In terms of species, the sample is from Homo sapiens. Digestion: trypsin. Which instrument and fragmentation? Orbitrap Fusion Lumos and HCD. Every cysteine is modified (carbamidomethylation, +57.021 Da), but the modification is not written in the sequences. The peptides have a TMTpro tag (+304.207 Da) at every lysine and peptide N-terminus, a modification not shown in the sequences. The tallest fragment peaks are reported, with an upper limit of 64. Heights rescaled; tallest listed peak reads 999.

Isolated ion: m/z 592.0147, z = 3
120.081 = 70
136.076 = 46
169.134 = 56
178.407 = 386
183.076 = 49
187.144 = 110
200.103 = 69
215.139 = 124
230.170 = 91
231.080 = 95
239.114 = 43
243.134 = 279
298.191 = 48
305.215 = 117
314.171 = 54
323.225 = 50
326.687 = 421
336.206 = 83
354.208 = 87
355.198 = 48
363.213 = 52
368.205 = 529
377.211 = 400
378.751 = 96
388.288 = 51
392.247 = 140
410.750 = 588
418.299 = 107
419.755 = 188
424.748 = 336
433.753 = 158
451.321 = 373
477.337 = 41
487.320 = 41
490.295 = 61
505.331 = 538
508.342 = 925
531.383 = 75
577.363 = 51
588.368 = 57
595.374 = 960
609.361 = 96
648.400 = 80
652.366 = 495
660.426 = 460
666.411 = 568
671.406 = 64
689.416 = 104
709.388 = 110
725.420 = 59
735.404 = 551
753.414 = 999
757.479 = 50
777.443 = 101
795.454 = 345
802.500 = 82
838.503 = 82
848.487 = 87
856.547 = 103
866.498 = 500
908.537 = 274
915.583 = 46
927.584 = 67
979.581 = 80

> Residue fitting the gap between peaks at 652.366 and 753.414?
The gap is 101.048, which matches threonine (T), residue mass 101.048.

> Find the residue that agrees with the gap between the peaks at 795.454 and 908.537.
Here the gap is 113.083, a match for leucine or isoleucine (L/I) with its residue mass of 113.084.

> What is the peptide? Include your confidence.
SIM(+15.99)TILEASGK
Confidence in the match: 0.99

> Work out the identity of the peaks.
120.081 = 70 n/a
136.076 = 46 n/a
169.134 = 56 n/a
178.407 = 386 n/a
183.076 = 49 n/a
187.144 = 110 internal-TI-CO
200.103 = 69 n/a
215.139 = 124 internal-TI
230.170 = 91 n/a
231.080 = 95 n/a
239.114 = 43 n/a
243.134 = 279 internal-LE
298.191 = 48 y3++
305.215 = 117 tag ion
314.171 = 54 internal-LEA
323.225 = 50 n/a
326.687 = 421 n/a
336.206 = 83 n/a
354.208 = 87 n/a
355.198 = 48 n/a
363.213 = 52 n/a
368.205 = 529 n/a
377.211 = 400 n/a
378.751 = 96 n/a
388.288 = 51 n/a
392.247 = 140 b1
410.750 = 588 n/a
418.299 = 107 n/a
419.755 = 188 n/a
424.748 = 336 n/a
433.753 = 158 n/a
451.321 = 373 y1
477.337 = 41 a2
487.320 = 41 b2-H2O
490.295 = 61 n/a
505.331 = 538 b2
508.342 = 925 y2
531.383 = 75 n/a
577.363 = 51 y3-H2O
588.368 = 57 b3-CH4SO
595.374 = 960 y3
609.361 = 96 n/a
648.400 = 80 y4-H2O
652.366 = 495 b3
660.426 = 460 n/a
666.411 = 568 y4
671.406 = 64 n/a
689.416 = 104 b4-CH4SO
709.388 = 110 n/a
725.420 = 59 a4
735.404 = 551 b4-H2O
753.414 = 999 b4
757.479 = 50 n/a
777.443 = 101 y5-H2O
795.454 = 345 y5
802.500 = 82 b5-CH4SO
838.503 = 82 a5
848.487 = 87 b5-H2O
856.547 = 103 n/a
866.498 = 500 b5
908.537 = 274 y6
915.583 = 46 b6-CH4SO
927.584 = 67 n/a
979.581 = 80 b6

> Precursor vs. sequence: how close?
Error +1.1 ppm vs. calculated m/z 592.0140.

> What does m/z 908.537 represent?
The ion y6 accounts for m/z 908.537: the last 6 residues (LEASGK), charge 1+.